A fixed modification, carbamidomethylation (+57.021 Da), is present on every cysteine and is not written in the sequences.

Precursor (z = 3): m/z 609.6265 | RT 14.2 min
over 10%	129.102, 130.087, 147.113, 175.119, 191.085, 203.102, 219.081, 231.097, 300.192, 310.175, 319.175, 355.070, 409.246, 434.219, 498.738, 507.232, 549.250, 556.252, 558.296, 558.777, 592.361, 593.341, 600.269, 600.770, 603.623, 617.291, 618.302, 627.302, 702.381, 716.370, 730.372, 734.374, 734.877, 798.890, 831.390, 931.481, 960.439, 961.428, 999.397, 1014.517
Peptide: TEETIHEDGTGTPQRR
P(correct): 90%
PTMs: none
Molecular formula: C73H119N25O30
Monoisotopic mass: 1825.8555 Da
Precursor mass error: +1.2 ppm
Cleavages seen: 5 of 15
Measured neutral mass: 1825.858 Da
Residues whose order the peaks leave open: T1-E2, T4-I5, E7-R15
Annotated peaks: y1 at 175.119; a2 at 203.102; b2 at 231.097; y10++ at 558.777; prec-H2O+++ at 603.623; y11-H2O++ at 618.302; y11++ at 627.302; y13++ at 734.374; y13++ iso1 at 734.877; y14++ at 798.890

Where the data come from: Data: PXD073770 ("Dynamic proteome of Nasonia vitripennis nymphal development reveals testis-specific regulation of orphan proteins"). The sample is from Nasonia vitripennis. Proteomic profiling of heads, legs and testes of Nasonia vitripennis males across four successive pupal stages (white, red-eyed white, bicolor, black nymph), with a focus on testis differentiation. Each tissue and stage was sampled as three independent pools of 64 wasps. Protein cleavage by trypsin. MS/MS acquired on Q Exactive HF.